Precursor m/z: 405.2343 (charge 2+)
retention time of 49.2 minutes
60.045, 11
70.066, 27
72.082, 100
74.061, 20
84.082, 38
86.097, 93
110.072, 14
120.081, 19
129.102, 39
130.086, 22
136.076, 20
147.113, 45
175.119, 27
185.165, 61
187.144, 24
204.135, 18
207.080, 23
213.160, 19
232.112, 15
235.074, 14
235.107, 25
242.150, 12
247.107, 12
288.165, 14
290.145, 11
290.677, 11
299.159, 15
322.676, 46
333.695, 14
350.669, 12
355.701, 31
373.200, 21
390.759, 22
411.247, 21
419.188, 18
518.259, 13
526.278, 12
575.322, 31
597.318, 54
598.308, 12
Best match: VLADHVR [very strong, 99%]
Modified residues: none
Share of listed intensity explained: 37%
Protein's organism: Saccharomyces cerevisiae
Precursor neutral mass: 808.454 Da
Order not fixed by the main ion series: H5-V6
Marked peaks:
- y1, 175.119
- y3, 411.247
- y4, 526.278
- y5++, 299.159
- y6++, 355.701
- b2, 213.160
- a2, 185.165
- imm. V, 72.082
- imm. L/I, 86.097
- imm. H, 110.072

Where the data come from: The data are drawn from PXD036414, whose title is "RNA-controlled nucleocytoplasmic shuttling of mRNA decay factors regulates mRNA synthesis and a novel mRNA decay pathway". Organism: Saccharomyces cerevisiae. FLAG-tagged Xrn1 interactome affinity purified from yeast, separated by SDS-PAGE, in-gel trypsin digestion, LC-MS/MS on Q Exactive. Experimental condition: treatment: anti-FLAG pull-down (bait Xrn1-FLAG); extract: SDS-PAGE in-gel tryptic digest. Peptides were produced with trypsin as the protease. Peptides were fragmented with HCD and the spectra were recorded on Q Exactive.